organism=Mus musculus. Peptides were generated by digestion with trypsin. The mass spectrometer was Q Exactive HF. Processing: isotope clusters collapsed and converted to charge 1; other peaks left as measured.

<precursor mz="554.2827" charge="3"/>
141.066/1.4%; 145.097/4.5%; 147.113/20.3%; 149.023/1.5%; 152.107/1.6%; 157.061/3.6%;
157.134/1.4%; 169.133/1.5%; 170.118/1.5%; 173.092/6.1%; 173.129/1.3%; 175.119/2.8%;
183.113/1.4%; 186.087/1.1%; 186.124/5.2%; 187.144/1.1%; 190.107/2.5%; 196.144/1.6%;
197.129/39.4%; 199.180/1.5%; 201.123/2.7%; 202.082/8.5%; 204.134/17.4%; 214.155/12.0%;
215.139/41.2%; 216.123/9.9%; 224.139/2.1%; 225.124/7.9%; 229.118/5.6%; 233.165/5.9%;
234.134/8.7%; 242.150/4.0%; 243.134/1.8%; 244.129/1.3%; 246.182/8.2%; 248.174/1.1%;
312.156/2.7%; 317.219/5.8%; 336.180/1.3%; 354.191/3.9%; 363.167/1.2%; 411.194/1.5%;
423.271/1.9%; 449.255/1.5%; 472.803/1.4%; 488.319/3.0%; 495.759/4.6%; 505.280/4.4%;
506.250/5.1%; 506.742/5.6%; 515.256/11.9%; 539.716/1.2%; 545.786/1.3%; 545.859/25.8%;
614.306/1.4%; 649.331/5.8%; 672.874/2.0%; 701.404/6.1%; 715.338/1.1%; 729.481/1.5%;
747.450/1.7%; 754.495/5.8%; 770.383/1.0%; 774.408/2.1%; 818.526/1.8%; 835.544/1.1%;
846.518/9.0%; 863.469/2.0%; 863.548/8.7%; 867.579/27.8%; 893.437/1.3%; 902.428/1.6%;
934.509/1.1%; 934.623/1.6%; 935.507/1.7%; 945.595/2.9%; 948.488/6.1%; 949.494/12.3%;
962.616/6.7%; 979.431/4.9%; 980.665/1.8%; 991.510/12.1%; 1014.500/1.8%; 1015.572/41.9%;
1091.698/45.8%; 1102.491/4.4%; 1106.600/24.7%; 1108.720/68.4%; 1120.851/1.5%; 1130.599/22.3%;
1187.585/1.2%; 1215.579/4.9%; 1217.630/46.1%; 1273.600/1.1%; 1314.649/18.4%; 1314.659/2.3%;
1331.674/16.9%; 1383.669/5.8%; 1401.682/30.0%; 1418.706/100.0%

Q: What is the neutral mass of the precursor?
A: In daltons, 1659.826, from (m/z − 1.00728) × 3.

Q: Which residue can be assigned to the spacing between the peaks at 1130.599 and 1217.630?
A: For a gap of 87.031, the match is serine (S), with residue mass 87.032.

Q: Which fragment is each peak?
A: y1 at 147.113, y2 at 204.134, y3 at 317.219, y5 at 505.280, y7 at 701.404, y10 at 1015.572, y11 at 1130.599, y12 at 1217.630, y13 at 1331.674, y14 at 1418.706, b2 at 243.134, y2-H2O at 186.124, y13-NH3 at 1314.649, y14-NH3 at 1401.682, b2-H2O at 225.124, b3-H2O at 312.156, a2 at 215.139, int PV-CO at 169.133, int IS-CO at 173.129, int IS-H2O at 183.113, int PV at 197.129, int IS at 201.123, int SN at 202.082

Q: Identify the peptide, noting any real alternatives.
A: EISNSDGTRPVGMLGK
Match probability: 99%